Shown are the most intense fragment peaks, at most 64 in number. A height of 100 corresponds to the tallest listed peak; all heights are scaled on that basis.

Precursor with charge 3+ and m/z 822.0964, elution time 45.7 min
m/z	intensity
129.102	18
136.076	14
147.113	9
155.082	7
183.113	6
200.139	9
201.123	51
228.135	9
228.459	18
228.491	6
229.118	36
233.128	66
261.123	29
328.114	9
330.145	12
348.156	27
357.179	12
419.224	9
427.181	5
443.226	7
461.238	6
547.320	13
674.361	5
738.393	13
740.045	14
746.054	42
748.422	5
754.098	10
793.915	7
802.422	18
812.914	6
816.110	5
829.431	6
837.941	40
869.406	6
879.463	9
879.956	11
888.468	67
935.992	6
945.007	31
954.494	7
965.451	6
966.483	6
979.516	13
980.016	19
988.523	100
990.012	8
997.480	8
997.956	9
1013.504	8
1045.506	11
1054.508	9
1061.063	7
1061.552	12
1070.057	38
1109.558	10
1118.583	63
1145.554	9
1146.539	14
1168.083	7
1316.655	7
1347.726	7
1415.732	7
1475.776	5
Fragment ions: y1+ = 147.11, y4+ = 419.22, y5+ = 547.32, y12+ = 1347.73, y12++ = 674.36, y13+ = 1475.78, y13++ = 738.39, y14++ = 802.42, y15++ = 837.94, y16++ = 888.47, y17++ = 945.01, y18++ = 988.52, y19++ = 1070.06, y20++ = 1118.58, y20+++ = 746.05, b2+ = 229.12, y1-H2O+ = 129.10, y2-H2O+ = 200.14, y14-NH3++ = 793.92, y15-NH3++ = 829.43, y16-H2O++ = 879.46, y16-NH3++ = 879.96, y18-H2O++ = 979.52, y18-NH3++ = 980.02, a2+ = 201.12, internal PY-CO = 233.13, internal PY = 261.12, internal PYS-H2O = 330.15, internal PYS = 348.16, internal PYSL = 461.24, Imm-Y = 136.08
ID: VEPYSLTAQQSSLIREDKSNAK - 99%
Modified residues: none
Molecular formula: C105H174N30O38
Calculated monoisotopic mass: 2463.2605 Da
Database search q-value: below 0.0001
From protein: E3 ubiquitin-protein ligase UHRF1 (UHRF1, Q96T88)
Residues: 671-692
Species: Homo sapiens

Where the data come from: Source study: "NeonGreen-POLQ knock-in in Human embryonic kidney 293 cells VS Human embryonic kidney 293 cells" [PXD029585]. The sample was sourced from Homo sapiens. Recorded for this sample: strain: HEK-293T; material: nuclear extract; extract: mNeonGreen-Trap immunoprecipitation. Proteolytic enzyme: trypsin. Data were collected with HCD fragmentation on Orbitrap Exploris 480.